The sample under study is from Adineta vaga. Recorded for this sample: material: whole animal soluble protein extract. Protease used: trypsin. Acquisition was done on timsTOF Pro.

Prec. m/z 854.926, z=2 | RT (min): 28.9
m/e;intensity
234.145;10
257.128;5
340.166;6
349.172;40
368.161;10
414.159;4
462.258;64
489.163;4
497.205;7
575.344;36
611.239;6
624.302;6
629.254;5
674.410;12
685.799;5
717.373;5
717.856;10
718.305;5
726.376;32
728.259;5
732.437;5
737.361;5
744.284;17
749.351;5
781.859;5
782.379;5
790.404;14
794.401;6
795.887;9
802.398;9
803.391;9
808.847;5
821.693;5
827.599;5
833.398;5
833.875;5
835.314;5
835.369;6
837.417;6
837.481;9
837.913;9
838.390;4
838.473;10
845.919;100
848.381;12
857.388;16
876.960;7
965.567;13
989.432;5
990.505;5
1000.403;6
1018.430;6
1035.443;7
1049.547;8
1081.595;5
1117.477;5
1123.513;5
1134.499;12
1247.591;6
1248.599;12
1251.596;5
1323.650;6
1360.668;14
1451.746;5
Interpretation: not identified
Measured neutral mass: 1707.837 Da